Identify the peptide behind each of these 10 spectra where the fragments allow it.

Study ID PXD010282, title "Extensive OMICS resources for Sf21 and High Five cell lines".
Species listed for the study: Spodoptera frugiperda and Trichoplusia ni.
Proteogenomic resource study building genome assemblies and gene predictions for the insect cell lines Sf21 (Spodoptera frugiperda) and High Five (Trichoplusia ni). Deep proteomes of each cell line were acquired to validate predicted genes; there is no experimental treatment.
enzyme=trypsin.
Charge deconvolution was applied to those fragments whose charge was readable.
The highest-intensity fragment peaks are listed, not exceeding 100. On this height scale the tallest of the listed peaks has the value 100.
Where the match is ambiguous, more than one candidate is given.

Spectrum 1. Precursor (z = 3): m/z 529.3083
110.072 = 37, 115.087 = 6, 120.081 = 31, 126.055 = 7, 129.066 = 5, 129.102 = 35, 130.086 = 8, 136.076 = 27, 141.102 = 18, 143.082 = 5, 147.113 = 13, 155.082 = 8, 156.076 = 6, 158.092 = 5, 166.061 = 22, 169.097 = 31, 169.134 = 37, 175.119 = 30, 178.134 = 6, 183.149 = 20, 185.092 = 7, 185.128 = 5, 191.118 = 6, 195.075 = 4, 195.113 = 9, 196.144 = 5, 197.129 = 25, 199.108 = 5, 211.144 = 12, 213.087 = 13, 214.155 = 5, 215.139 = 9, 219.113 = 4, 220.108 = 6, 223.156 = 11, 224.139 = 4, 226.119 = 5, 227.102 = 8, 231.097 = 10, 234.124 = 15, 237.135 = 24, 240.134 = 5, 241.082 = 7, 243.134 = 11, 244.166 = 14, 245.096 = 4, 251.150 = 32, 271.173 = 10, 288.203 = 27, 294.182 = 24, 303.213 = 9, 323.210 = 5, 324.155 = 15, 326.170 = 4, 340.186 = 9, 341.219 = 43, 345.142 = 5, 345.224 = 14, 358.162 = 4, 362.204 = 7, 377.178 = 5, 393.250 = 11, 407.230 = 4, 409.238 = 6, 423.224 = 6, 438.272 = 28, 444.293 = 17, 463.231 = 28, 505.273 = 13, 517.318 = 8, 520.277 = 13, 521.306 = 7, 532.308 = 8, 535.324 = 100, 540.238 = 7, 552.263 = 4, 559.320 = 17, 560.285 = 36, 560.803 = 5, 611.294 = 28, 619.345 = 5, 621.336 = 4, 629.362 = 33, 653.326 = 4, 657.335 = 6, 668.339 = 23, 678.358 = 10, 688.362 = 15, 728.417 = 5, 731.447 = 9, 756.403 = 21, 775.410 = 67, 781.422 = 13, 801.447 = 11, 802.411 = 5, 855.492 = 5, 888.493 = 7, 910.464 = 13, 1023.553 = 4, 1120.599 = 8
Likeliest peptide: VHPEPPVVPVPPPPK - confident, 99%
Peak annotations: immonium H 110.072 | y1-H2O 129.102 | y1-NH3 130.086 | y1 147.113 | b2 237.135 | y2 244.166 | PPV internal 294.182 | y3-H2O 323.210 | PEP internal 324.155 | y3 341.219 | PPVV internal 393.250 | EPPV internal 423.224 | y4 438.272 | b4 463.231 | PEPPV internal 520.277 | y5 535.324 | b5 560.285 | PEPPVV internal 619.345 | b6 657.335 | y7 731.447 | b7 756.403

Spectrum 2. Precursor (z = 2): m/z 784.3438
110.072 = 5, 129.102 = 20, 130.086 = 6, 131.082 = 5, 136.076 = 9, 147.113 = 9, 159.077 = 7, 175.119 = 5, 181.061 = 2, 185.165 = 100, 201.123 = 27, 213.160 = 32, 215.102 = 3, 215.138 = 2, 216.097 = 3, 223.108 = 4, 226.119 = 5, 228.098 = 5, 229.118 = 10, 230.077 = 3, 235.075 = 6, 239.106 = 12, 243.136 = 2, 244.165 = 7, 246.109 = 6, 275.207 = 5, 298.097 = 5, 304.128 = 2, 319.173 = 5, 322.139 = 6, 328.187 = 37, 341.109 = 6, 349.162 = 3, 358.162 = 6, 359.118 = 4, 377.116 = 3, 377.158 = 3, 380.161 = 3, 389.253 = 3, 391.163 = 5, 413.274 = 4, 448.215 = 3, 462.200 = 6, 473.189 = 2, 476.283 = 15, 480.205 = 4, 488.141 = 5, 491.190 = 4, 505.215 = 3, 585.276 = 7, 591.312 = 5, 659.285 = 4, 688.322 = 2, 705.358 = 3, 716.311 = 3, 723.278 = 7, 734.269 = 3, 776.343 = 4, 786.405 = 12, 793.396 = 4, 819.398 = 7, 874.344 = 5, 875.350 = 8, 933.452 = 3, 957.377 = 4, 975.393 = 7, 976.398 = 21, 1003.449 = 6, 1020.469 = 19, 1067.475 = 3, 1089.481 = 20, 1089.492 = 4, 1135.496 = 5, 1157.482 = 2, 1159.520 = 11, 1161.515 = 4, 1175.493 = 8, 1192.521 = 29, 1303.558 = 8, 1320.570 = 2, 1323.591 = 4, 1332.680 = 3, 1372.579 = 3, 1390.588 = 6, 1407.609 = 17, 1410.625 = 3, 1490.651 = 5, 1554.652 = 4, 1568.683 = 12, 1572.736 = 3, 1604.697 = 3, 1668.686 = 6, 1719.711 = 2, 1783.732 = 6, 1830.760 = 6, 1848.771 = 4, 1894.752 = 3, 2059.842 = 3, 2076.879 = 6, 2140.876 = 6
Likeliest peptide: SASYALTC[+57.0215]EHESGR - fairly confident, 90%
Peak annotations: immonium H 110.072 | a2 131.082 | immonium Y 136.076 | b2 159.077 | y1 175.119 | b3-H2O 228.098 | b3 246.109 | y3 319.173 | b4-H2O 391.163 | y4 448.215 | b5-H2O 462.200 | b5 480.205 | y5 585.276 | y7 874.344 | y8-H2O 957.377 | y8 975.393 | y10 1159.520

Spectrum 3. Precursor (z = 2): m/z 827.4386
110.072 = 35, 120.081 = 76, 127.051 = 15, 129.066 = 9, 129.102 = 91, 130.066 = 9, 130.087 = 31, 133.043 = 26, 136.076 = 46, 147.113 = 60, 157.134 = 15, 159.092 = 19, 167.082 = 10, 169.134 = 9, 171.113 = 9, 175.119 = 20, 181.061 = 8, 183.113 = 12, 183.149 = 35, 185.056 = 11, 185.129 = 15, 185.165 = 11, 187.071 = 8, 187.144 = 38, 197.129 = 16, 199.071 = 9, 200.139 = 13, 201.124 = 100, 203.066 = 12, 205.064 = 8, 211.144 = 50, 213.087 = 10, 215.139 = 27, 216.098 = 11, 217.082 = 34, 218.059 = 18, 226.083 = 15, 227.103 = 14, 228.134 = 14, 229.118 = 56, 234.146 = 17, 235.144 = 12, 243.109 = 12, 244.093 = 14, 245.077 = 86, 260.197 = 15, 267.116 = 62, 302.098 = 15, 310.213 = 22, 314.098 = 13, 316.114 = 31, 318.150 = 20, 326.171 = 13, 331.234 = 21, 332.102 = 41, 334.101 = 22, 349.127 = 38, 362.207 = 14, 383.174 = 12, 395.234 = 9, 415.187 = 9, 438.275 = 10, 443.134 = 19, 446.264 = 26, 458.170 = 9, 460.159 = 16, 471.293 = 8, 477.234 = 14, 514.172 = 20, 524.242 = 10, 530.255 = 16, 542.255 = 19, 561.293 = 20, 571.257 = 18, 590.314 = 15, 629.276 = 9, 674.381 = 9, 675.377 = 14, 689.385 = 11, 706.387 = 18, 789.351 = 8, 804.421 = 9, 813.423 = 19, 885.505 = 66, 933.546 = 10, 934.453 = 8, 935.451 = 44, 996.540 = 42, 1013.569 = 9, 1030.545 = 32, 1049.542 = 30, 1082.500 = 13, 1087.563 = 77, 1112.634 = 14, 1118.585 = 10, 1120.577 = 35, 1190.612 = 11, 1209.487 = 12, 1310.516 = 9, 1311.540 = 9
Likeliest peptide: N[+0.9840]SEPLVQPVVLDTNK - confident, 99%
Peak annotations: y1-H2O 129.102 | y1-NH3 130.087 | y1 147.113 | b2-H2O 185.056 | b2 203.066 | b3-H2O 314.098 | b3 332.102 | y3 362.207 | y4 477.234 | b5-H2O 524.242 | b5 542.255 | y5 590.314 | y6 689.385 | y8 885.505 | y9-NH3 996.540 | y9 1013.569 | y10 1112.634

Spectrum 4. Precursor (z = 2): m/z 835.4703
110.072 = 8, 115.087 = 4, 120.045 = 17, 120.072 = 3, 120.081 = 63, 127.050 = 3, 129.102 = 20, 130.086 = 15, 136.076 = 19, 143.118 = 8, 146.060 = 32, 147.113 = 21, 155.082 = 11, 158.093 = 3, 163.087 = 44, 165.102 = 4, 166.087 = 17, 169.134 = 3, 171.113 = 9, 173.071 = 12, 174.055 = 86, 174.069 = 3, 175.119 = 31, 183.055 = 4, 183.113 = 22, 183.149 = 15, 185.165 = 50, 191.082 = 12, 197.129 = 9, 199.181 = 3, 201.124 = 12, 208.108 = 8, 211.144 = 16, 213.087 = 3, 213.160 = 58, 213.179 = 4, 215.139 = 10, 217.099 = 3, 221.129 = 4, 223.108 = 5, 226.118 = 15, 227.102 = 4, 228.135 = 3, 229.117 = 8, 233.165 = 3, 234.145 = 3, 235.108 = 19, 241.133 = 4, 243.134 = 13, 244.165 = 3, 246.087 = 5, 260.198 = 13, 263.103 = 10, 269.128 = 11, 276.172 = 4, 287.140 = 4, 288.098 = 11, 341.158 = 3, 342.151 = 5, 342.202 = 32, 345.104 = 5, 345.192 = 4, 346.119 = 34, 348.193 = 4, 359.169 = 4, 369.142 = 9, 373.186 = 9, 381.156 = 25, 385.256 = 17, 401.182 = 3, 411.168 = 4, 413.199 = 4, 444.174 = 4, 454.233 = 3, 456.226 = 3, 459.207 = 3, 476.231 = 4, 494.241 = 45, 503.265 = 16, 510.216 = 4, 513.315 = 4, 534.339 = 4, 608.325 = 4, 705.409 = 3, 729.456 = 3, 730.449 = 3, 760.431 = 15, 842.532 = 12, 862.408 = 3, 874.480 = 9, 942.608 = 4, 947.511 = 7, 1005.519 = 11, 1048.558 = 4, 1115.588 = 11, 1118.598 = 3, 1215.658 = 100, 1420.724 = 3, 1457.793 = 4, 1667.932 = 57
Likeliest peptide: VIELPLMNPELFVR - confident, 99%
Peak annotations: immonium F 120.081 | y1-NH3 158.093 | y1 175.119 | a2 185.165 | b2 213.160 | b3 342.202 | NPEL internal 454.233 | PLMN internal 456.226 | y8++ 503.265 | y4 534.339 | y10++ 608.325 | y6 760.431 | y7 874.480 | y8 1005.519 | y9 1118.598 | y10 1215.658 | y12 1457.793

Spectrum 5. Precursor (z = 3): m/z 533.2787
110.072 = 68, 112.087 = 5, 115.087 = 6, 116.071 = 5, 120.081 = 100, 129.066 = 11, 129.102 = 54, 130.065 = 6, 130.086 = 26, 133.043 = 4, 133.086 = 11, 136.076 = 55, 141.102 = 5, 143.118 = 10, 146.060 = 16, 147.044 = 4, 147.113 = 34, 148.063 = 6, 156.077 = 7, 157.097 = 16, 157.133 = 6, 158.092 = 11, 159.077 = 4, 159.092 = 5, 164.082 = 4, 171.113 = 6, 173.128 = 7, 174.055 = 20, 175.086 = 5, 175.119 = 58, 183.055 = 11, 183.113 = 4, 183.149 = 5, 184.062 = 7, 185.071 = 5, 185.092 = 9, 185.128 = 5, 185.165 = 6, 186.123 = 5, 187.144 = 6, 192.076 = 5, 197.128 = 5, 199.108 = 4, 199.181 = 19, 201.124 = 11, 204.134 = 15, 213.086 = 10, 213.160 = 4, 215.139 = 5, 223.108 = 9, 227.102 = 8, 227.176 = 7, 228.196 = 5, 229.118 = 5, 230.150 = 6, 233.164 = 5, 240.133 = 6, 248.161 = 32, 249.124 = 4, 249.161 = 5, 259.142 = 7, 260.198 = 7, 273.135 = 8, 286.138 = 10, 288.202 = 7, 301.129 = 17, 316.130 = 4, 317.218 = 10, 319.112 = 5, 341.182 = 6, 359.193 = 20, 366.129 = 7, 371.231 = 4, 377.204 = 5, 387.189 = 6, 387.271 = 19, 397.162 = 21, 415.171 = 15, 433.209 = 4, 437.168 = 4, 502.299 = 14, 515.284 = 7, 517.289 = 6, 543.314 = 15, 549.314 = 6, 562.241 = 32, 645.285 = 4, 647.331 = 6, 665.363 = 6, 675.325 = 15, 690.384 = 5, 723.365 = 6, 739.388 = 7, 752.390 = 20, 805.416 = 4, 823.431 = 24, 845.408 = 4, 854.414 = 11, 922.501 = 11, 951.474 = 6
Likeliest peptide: HYNFIVASYDIVR picked at isotope +1 - confident, 99%
Peak annotations: immonium H 110.072 | immonium R-NH3 112.087 | immonium F 120.081 | immonium Y 136.076 | VA-CO internal 143.118 | y1-NH3 158.092 | AS internal 159.077 | VA internal 171.113 | y1 175.119 | IV-CO internal 185.165 | DI-CO internal 201.124 | IV internal 213.160 | DI internal 229.118 | a2 273.135 | b2 301.129 | SYD internal 366.129 | IVAS internal 371.231 | y3 387.271 | b3-H2O 397.162 | b3 415.171 | ASYD internal 437.168 | y4 502.299 | b4 562.241 | a5 647.331 | y5 665.363 | b5 675.325 | y6 752.390 | y7-H2O 805.416 | y7 823.431 | y8 922.501

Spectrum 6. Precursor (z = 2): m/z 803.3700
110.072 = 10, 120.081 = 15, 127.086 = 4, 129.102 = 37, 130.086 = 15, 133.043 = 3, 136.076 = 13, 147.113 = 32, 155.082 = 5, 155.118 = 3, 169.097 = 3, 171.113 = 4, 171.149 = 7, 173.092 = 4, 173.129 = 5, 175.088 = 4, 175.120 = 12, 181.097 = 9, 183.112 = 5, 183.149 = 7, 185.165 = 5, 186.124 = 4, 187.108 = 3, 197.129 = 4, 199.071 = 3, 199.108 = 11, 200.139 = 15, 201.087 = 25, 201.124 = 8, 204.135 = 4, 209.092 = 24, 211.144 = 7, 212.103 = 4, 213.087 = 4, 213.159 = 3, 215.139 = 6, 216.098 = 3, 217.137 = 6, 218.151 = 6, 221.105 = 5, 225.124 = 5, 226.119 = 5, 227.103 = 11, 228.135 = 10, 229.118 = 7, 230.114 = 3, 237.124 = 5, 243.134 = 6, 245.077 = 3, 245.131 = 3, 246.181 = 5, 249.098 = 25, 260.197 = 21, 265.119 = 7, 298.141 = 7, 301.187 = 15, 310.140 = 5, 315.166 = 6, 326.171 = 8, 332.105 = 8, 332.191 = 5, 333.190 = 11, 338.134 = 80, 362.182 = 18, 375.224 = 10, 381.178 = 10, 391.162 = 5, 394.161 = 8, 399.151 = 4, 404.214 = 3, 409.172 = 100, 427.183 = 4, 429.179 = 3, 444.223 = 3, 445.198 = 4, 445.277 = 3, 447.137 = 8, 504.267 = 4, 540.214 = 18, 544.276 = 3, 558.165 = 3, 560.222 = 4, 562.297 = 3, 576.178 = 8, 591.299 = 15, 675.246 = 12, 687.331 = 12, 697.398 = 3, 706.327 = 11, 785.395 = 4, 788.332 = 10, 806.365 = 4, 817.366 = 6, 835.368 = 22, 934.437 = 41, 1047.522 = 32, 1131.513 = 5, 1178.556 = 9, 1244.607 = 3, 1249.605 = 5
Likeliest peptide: EPEAMIVEDSEDIK picked at isotope +1 - confident, 99%
Peak annotations: y1-H2O 129.102 | y1-NH3 130.086 | y1 147.113 | EA-CO internal 173.092 | IV-CO internal 185.165 | a2 199.108 | EA internal 201.087 | VE-CO internal 201.124 | b2-H2O 209.092 | IV internal 213.159 | MI-CO internal 217.137 | b2 227.103 | VE internal 229.118 | ED internal 245.077 | MI internal 245.131 | y2 260.197 | PEA internal 298.141 | b3-H2O 338.134 | y3 375.224 | b4-H2O 409.172 | b4 427.183 | PEAM internal 429.179 | DSED internal 447.137 | y4 504.267 | b5-H2O 540.214 | y5 591.299 | y6 706.327 | y7 835.368 | y8 934.437 | y9 1047.522 | y10 1178.556 | y11 1249.605

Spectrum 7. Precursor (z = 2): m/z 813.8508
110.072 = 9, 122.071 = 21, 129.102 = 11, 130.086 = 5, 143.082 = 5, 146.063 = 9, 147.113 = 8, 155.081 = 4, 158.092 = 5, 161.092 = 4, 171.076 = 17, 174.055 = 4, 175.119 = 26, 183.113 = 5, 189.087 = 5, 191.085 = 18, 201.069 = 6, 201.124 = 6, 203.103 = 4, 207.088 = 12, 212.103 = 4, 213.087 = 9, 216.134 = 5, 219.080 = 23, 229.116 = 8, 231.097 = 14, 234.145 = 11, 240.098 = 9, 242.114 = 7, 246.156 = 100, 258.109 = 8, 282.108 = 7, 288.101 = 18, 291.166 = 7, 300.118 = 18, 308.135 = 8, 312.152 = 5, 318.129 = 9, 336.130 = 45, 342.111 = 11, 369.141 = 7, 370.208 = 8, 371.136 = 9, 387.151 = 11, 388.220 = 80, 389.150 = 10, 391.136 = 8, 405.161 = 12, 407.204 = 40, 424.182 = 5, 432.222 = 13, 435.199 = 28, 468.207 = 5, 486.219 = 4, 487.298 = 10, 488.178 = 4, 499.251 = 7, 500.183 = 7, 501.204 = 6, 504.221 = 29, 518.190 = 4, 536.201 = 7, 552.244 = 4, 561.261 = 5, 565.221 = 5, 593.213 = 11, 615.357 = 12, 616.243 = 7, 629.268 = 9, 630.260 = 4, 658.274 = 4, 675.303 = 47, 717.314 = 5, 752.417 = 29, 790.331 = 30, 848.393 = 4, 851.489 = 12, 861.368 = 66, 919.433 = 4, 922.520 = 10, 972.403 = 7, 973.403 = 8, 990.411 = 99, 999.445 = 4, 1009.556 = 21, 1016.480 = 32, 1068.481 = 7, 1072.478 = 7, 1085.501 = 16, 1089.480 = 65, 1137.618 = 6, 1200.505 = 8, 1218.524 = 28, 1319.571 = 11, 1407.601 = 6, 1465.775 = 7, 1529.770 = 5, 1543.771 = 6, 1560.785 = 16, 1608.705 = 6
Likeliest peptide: MSSTEVEADNEADAR picked at isotope +2 - fairly confident, 90%
Peak annotations: y1-NH3 158.092 | ST-CO internal 161.092 | ST-H2O internal 171.076 | y1 175.119 | ST internal 189.087 | a2 191.085 | b2-H2O 201.069 | EV-CO internal 201.124 | TE-CO internal 203.103 | TE-H2O internal 213.087 | b2 219.080 | EV internal 229.116 | TE internal 231.097 | y2 246.156 | ADA internal 258.109 | b3-H2O 288.101 | STE-H2O internal 300.118 | STE internal 318.129 | EADA internal 387.151 | b4-H2O 389.150 | SSTE internal 405.161 | y4 432.222 | b5-H2O 518.190 | b5 536.201 | y5 561.261 | y6-NH3 658.274 | y6 675.303 | y7 790.331 | y8 861.368 | y9-H2O 972.403 | y9-H2O M+1 973.403 | y9 990.411 | y10 1089.480 | y11-H2O 1200.505 | y11 1218.524 | y12 1319.571

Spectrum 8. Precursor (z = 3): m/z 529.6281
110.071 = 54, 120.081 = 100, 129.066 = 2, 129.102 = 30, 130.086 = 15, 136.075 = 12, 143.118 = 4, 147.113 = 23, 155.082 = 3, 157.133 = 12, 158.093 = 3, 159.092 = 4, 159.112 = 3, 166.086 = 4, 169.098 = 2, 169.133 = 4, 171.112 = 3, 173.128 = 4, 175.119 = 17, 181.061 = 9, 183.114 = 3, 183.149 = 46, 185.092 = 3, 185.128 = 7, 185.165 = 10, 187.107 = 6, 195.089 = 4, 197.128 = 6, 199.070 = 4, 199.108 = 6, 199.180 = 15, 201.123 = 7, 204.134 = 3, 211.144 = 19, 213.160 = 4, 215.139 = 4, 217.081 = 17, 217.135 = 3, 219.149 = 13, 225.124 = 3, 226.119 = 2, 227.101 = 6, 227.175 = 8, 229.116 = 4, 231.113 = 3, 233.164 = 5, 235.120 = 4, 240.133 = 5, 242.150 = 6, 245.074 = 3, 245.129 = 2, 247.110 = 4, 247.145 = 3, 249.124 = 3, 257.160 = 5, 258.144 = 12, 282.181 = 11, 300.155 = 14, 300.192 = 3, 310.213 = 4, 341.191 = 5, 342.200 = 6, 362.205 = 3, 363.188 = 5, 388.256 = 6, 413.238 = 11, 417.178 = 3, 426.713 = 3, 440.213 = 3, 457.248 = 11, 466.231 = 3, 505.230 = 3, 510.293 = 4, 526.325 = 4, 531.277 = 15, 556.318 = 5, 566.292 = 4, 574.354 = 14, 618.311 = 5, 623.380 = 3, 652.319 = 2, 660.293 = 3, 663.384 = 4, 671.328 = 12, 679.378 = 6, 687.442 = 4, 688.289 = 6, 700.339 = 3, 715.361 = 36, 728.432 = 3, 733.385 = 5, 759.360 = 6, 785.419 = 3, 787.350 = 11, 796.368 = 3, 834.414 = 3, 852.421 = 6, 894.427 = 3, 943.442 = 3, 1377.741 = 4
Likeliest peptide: FNW[+31.9898]HAVIISVLQK - leaning, 70%
Peak annotations: immonium H 110.071 | immonium F 120.081 | y1-H2O 129.102 | y1-NH3 130.086 | y1 147.113 | immonium W 159.092 | y2-H2O 257.160 | y2-NH3 258.144 | ISV-H2O internal 282.181 | ISV internal 300.192 | y3 388.256 | y5 574.354 | a5 660.293 | y11++ 663.384 | y6 687.442 | b5 688.289 | a6 759.360 | b6 787.350

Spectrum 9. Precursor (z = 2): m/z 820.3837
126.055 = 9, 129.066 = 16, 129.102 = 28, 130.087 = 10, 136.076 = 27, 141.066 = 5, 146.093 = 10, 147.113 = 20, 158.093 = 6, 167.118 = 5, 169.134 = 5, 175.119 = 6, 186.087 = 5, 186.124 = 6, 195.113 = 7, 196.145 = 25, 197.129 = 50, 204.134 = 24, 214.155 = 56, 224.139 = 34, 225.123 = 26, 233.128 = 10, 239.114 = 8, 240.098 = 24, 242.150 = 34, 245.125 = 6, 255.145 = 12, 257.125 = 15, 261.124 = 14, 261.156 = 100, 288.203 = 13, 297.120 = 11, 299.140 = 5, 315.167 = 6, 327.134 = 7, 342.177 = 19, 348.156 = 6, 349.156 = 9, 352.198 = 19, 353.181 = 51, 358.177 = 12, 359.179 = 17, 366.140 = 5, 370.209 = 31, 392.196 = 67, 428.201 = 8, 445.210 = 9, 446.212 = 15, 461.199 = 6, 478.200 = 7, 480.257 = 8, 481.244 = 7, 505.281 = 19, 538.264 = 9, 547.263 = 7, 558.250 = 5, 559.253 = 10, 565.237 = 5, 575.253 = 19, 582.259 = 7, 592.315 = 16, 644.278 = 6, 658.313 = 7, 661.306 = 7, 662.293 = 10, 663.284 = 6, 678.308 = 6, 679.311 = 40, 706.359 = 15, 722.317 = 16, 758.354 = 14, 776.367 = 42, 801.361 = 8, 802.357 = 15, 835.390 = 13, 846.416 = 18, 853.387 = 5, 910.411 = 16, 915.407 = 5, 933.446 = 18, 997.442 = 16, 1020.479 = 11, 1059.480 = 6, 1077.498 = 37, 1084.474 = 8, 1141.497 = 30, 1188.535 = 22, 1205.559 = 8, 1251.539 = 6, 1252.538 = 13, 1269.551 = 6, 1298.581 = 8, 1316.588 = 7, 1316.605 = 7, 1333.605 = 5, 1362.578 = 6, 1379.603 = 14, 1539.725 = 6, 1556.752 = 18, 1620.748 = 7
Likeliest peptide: QLQQGSSGM[+15.9949]NSLMGGK picked at isotope +1 - confident, 99%
Peak annotations: y1-H2O 129.102 | y1-NH3 130.087 | y1 147.113 | QG-CO internal 158.093 | QG internal 186.087 | y2-H2O 186.124 | y2 204.134 | a2 214.155 | b2-H2O 224.139 | b2-NH3 225.123 | b2 242.150 | QQ internal 257.125 | y3 261.156 | NSL internal 315.167 | b3-H2O 352.198 | b3-NH3 353.181 | b3 370.209 | y4 392.196 | b4-H2O 480.257 | b4-NH3 481.244 | y5 505.281 | b5-NH3 538.264 | y6 592.315 | y7 706.359 | y9-CH4SO 846.416 | y8 853.387 | y9 910.411 | b9-H2O 915.407 | y10-CH4SO 933.446 | y10 997.442 | y11-CH4SO 1020.479 | y12-CH4SO 1077.498 | y11 1084.474 | y12 1141.497 | y13-CH4SO 1205.559 | y13-H2O 1251.539 | y13-NH3 1252.538 | y13 1269.551 | y14-H2O 1379.603

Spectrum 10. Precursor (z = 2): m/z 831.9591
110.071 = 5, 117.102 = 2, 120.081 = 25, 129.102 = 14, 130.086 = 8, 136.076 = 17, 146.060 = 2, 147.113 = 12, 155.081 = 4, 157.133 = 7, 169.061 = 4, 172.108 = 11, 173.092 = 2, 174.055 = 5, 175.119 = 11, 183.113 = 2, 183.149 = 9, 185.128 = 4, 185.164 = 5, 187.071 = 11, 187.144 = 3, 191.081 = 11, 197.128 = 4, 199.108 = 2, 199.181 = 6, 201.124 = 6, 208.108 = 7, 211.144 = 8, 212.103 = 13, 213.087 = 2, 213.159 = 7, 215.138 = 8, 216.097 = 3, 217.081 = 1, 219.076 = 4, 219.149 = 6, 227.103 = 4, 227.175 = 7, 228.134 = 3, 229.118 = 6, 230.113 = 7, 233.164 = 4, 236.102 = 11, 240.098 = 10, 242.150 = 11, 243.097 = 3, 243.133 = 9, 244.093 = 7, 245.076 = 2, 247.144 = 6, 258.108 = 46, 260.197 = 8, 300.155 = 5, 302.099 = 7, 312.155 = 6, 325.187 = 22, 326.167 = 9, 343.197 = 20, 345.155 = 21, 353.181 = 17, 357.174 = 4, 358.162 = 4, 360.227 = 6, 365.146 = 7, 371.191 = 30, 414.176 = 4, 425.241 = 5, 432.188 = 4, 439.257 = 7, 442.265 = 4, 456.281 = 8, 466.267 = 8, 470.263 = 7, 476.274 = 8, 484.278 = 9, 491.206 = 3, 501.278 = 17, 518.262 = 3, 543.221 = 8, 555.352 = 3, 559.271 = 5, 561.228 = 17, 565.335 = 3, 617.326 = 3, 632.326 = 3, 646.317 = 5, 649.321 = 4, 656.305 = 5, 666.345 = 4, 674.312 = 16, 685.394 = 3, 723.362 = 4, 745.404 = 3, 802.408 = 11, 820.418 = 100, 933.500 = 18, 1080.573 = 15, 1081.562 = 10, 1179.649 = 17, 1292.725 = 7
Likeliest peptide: EGAILVFLPGW[+3.9949]SEIK - fairly confident, 90%
Peak annotations: immonium F 120.081 | y1-H2O 129.102 | y1-NH3 130.086 | y1 147.113 | PG internal 155.081 | AI-CO internal 157.133 | b2-H2O 169.061 | LP-CO internal 183.149 | AI internal 185.128 | LV-CO internal 185.164 | b2 187.071 | IL-CO internal 199.181 | LP internal 211.144 | LV internal 213.159 | EI-CO internal 215.138 | SE internal 217.081 | VF-CO internal 219.149 | IL internal 227.175 | a3 230.113 | b3-H2O 240.098 | GAI internal 242.150 | EI internal 243.133 | VF internal 247.144 | b3 258.108 | y2 260.197 | a4 343.197 | PGW[+3.9949] internal 345.155 | b4-H2O 353.181 | LVF internal 360.227 | b4 371.191 | PGW[+3.9949]S internal 432.188 | a5 456.281 | b5-H2O 466.267 | y4 476.274 | b5 484.278 | PGW[+3.9949]SE internal 561.228 | b6-H2O 565.335 | y5-NH3 649.321 | y5 666.345 | PGW[+3.9949]SEI internal 674.312 | y6 723.362 | y7-H2O 802.408 | y7 820.418 | y8 933.500 | y9 1080.573 | y10 1179.649 | y11 1292.725